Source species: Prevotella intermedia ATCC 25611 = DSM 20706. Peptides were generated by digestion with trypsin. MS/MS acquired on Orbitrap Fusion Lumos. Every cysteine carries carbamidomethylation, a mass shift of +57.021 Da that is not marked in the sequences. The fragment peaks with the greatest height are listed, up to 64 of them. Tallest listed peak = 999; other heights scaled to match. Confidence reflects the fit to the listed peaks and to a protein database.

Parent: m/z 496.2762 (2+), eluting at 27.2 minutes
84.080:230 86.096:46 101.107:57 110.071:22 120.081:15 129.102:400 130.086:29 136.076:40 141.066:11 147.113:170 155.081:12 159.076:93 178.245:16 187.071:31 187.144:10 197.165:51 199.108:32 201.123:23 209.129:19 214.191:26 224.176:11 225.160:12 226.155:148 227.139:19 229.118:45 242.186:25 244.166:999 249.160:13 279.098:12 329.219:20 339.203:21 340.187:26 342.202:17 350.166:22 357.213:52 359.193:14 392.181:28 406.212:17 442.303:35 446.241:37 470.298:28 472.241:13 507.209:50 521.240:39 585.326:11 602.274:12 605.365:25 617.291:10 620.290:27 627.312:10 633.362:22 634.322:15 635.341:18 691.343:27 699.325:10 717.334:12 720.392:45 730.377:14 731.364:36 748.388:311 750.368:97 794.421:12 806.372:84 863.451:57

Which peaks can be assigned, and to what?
[(84.080, "immonium K-NH3"), (86.096, "immonium L/I"), (101.107, "a(1)"), (129.102, "y(1)-H2O"), (130.086, "y(1)-NH3"), (136.076, "immonium Y"), (147.113, "y(1)"), (201.123, "int ID-CO"), (214.191, "a(2)"), (224.176, "b(2)-H2O"), (225.160, "b(2)-NH3"), (226.155, "y(2)-H2O"), (227.139, "y(2)-NH3"), (229.118, "int ID"), (242.186, "b(2)"), (244.166, "y(2)"), (279.098, "int YD"), (329.219, "a(3)"), (339.203, "b(3)-H2O"), (340.187, "b(3)-NH3"), (342.202, "int IDL"), (357.213, "b(3)"), (359.193, "y(3)"), (392.181, "int DLY"), (442.303, "a(4)"), (470.298, "b(4)"), (507.209, "int DLYD"), (605.365, "a(5)"), (633.362, "b(5)"), (635.341, "y(5)"), (720.392, "a(6)"), (730.377, "b(6)-H2O"), (731.364, "b(6)-NH3"), (748.388, "b(6)"), (750.368, "y(6)"), (863.451, "y(7)")]

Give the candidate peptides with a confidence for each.
KIDLYDPK
How sure: firm, 99%

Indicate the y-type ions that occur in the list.
y1, y2, y3, y5, y6 and y7.